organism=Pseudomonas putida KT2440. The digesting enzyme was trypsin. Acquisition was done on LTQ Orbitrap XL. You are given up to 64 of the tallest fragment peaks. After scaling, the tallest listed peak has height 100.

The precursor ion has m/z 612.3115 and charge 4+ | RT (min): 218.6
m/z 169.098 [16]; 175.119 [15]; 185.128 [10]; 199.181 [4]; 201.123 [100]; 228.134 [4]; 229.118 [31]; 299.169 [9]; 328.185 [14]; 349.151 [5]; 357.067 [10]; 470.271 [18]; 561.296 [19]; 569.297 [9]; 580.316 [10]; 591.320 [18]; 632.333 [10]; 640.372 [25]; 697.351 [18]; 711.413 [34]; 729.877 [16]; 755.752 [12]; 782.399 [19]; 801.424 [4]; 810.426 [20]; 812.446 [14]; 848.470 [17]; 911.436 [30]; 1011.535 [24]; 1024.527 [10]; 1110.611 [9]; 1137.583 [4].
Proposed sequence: DIVMDPAFVNYAVYHAGLPTPR
How sure: 0.99
Matched intensity: 61%
Organism: Pseudomonas putida
Precursor neutral mass: 2445.217 Da
Order not shown by the fragments: D1-I2, M4-V9, N10-Y11, G17-L18, P19-P21
Labelled peaks:
m/z 169.098 [16] (PA internal); 175.119 [15] (y1); 185.128 [10] (n/a); 199.181 [4] (n/a); 201.123 [100] (a2); 228.134 [4] (n/a); 229.118 [31] (b2); 299.169 [9] (n/a); 328.185 [14] (b3); 349.151 [5] (NYA internal); 357.067 [10] (n/a); 470.271 [18] (y4); 561.296 [19] (n/a); 569.297 [9] (n/a); 580.316 [10] (n/a); 591.320 [18] (y11^2); 632.333 [10] (n/a); 640.372 [25] (y6); 697.351 [18] (n/a); 711.413 [34] (y7); 729.877 [16] (y13^2); 755.752 [12] (n/a); 782.399 [19] (n/a); 801.424 [4] (n/a); 810.426 [20] (n/a); 812.446 [14] (n/a); 848.470 [17] (y8); 911.436 [30] (n/a); 1011.535 [24] (y9); 1024.527 [10] (n/a); 1110.611 [9] (y10); 1137.583 [4] (n/a).